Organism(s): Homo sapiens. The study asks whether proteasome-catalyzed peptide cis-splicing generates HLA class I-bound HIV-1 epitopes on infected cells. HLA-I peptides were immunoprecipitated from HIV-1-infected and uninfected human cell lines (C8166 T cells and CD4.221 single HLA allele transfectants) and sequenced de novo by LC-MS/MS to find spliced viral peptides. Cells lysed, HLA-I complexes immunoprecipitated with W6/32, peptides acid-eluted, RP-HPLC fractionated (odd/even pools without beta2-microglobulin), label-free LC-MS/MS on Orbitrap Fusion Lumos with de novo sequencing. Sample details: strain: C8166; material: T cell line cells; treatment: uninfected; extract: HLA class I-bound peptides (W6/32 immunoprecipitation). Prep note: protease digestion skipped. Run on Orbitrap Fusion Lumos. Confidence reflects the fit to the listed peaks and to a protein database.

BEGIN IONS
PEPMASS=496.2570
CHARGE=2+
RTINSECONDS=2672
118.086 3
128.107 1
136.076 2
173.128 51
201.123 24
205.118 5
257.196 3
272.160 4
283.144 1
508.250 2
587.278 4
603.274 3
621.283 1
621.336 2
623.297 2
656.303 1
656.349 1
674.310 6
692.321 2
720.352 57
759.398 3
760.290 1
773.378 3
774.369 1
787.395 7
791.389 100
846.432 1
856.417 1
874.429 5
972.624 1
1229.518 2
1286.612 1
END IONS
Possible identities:
* SIAPRMMSV: 0.99
Mods: none
Chemical formula: C41H74N12O12S2
Explained intensity: 90%
Bonds covered: 6 of 8
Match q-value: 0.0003
Neutral mass: 990.499 Da
Identified fragments: 118.09 is y1+, 173.13 is a2+, 201.12 is b2+, 205.12 is y2+, 272.16 is b3+, 603.27 is internal PRMMS, 623.30 is y5+, 656.35 is b6+, 720.35 is y6+, 759.40 is a7+, 773.38 is y7-H2O+, 774.37 is y7-NH3+, 787.40 is b7+, 791.39 is y7+, 846.43 is a8+, 856.42 is b8-H2O+, 874.43 is b8+